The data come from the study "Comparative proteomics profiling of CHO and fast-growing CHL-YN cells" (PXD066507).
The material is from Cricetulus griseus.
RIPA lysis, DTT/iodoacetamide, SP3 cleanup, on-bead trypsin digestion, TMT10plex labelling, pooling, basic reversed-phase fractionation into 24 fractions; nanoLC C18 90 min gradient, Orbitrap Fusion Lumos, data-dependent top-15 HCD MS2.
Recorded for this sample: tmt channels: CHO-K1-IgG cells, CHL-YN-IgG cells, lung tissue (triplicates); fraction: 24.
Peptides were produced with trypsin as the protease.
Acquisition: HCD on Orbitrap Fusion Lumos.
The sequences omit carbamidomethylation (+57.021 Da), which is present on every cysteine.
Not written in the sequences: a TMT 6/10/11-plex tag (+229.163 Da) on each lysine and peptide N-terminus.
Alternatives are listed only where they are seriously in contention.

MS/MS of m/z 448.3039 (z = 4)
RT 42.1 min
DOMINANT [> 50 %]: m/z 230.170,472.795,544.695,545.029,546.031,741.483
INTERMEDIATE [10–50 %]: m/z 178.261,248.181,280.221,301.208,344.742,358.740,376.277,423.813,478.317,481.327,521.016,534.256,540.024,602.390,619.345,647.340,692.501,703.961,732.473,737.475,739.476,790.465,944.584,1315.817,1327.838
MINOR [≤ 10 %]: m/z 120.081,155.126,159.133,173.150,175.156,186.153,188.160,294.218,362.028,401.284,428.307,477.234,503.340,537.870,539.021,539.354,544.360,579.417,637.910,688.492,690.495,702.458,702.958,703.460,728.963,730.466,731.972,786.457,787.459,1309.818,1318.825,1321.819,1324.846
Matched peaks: 230.170: whole tag | 294.218: b1(2+) | 358.740: b2(2+) | 376.277: y1 | 423.813: y3(2+) | 472.795: b4(2+) | 481.327: y4(2+) | 537.870: y5(2+) | 602.390: y6(2+) | 944.584: b4
Putative peptide: KEIDIKK
Chance of being right: 99%
PTMs: only the fixed ones
Matched intensity: 28%
Bonds covered: 5 of 6
Protein: T-complex protein 1 subunit gamma (Cct3, G3HG83)
Order not shown by the fragments: I5-K6